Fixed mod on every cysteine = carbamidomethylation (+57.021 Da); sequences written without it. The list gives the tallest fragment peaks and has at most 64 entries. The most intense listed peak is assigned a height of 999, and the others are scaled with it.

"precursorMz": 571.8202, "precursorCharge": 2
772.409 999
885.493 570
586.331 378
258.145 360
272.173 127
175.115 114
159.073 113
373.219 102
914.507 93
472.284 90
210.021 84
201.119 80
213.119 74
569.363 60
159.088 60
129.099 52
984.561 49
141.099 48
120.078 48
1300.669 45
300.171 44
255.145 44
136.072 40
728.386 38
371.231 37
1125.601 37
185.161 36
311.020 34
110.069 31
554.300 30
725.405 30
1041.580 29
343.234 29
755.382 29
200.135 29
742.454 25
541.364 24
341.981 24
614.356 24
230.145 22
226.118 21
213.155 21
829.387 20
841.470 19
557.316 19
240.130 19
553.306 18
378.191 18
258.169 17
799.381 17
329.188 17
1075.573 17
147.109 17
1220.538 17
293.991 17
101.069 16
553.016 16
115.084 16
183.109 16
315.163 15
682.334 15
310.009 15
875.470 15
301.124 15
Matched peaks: {"272.173": "y2", "373.219": "y3", "472.284": "y4", "586.331": "y5", "772.409": "y6", "885.493": "y7", "984.561": "y8", "1041.580": "y9", "258.145": "b3", "371.231": "b4", "255.145": "y2-NH3", "755.382": "y6-NH3", "378.191": "y6-NH3²⁺", "343.234": "a4", "300.171": "int IW"}
Peptide: TGVIWNVTPR (prob. 99%)
Chemical formula: C52H83N15O14
Precursor error: +1.3 ppm
Explained intensity: 63%
Cleavages seen: 8 of 9
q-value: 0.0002
Order not fixed by the main ion series: P9-R10

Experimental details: Species: Acanthamoeba castellanii str. Neff. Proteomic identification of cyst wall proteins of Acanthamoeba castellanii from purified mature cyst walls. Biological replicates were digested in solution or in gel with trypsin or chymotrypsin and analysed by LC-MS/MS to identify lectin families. Digested with trypsin.